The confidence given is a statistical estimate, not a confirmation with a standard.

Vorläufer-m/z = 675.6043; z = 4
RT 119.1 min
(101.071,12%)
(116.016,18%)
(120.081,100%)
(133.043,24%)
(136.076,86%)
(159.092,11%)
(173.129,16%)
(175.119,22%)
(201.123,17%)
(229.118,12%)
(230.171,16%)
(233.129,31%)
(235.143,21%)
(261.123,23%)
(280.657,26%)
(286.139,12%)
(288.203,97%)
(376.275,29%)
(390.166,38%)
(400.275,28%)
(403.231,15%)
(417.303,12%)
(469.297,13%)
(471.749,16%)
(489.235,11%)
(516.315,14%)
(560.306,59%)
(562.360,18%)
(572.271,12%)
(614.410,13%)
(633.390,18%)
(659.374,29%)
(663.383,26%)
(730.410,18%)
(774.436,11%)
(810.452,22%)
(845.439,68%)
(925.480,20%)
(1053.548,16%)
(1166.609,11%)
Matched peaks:
y1 175.119
y2 288.203
y3 403.231
y4 516.315
y5 663.383
y6 810.452
y7 925.480
y8 1053.548
y9 1166.609
b2 400.275
b3 560.306
b4 659.374
b5 730.410
b6 845.439
internal VT-CO 173.129
internal VT 201.123
internal EV 229.118
internal PY-CO 233.129
internal PY 261.123
internal VAD 286.139
internal PYE 390.166
internal PYEV 489.235
immonium Q 101.071
immonium F 120.081
immonium C(cam) 133.043
immonium Y 136.076
cleaved tag 230.171
Candidate: [+229.1629]-GIC[+57.0215]VADPYEVTVLQDFFIDLR - confident
Chemical formula: C121[13C]4H192N27[15N]O36S | Monoisotopic mass: 2698.3879 Da | Mass error: +0.1 ppm | Share of listed intensity explained: 79% | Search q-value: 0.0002 | Protein match: Complement C3 (C3, A0A8C0NYP3) | Protein positions: 864-884 | Residues whose order the peaks leave open: G1-I2, P7-V12

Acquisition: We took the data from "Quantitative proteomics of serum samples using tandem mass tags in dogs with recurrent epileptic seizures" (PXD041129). Source species: Canis lupus. Digestion protease: trypsin. Data acquired on Q Exactive.